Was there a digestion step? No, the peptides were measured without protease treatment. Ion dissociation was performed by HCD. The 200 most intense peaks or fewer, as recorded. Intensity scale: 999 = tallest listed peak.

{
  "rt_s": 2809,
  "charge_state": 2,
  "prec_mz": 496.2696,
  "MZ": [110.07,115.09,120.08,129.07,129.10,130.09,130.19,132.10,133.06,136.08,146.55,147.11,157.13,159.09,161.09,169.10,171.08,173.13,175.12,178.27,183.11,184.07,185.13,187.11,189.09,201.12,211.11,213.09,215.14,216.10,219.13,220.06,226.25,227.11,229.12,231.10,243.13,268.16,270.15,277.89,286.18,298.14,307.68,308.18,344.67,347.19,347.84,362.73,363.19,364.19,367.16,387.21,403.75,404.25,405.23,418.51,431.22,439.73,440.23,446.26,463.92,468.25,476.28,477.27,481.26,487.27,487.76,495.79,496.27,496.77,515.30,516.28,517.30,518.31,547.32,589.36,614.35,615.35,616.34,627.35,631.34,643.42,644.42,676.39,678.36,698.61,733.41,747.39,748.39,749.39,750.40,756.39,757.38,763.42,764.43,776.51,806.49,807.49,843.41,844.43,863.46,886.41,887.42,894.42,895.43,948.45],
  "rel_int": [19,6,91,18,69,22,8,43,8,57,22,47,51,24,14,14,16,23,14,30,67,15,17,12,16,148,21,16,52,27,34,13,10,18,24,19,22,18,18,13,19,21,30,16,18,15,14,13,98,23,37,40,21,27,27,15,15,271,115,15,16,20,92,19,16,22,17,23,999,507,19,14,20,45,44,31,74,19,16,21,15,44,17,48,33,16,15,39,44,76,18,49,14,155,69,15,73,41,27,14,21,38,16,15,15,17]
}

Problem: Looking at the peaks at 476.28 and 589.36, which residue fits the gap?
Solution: The two peaks differ by 113.08; this matches leucine or isoleucine (L/I), residue mass 113.08.

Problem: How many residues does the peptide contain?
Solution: It contains 9 residues.

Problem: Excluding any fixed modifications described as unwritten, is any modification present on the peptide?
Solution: No, there is none to report.

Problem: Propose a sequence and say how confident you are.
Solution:
* EVSSLISEK 99%

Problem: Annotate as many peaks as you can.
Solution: y1-H2O = 129.10; y1-NH3 = 130.09; y1 = 147.11; a2 = 201.12; b2-H2O = 211.11; b2 = 229.12; y5-H2O++ = 286.18; b3-H2O = 298.14; y3 = 363.19; y3 isotope = 364.19; y4 = 476.28; precursor-H2O++ = 487.27; precursor-NH3++ = 487.76; precursor++ = 496.27; precursor++ isotope = 496.77; y5 = 589.36; y6 = 676.39; y7 = 763.42; y7 isotope = 764.43